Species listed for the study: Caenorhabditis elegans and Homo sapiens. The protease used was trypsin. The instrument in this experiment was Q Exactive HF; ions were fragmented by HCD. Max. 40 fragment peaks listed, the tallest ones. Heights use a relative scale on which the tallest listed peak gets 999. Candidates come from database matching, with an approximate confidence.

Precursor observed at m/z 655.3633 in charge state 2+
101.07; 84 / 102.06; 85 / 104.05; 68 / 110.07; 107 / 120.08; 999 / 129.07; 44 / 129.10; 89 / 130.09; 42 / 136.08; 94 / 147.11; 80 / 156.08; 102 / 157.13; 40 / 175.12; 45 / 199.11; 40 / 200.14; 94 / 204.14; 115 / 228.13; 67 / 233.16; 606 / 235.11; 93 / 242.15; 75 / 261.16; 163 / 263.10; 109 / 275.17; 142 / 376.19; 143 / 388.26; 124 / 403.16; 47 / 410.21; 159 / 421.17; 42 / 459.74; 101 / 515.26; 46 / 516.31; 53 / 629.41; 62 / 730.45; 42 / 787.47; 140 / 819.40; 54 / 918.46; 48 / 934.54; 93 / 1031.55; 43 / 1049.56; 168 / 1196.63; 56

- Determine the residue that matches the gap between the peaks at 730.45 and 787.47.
  Observed 57.02, residue mass 57.02, matched to glycine (G).

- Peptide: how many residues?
  12 residues long.

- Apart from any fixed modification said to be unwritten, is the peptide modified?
  No modifications to list.

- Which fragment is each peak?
  y1 at 147.11; y2 at 204.14; y3 at 275.17; y4 at 388.26; y5 at 516.31; y7 at 730.45; y8 at 787.47; y9 at 934.54; y10 at 1049.56; y11 at 1196.63; b2 at 261.16; b3 at 376.19; y1-18 at 129.10; y1-17 at 130.09; y10-18 at 1031.55; a2 at 233.16; int AG at 129.07; int FD-28 at 235.11; int LQ at 242.15; int FD at 263.10; int DFGT at 421.17; immonium Q at 101.07; immonium F at 120.08

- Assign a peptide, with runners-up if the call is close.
  IFDFGTLQLAGK
Match confidence: secure

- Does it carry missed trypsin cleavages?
  None present.

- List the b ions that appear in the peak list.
  b2 and b3.

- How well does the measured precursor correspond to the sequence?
  theoretical_mz=655.3612; error=+3.2 ppm.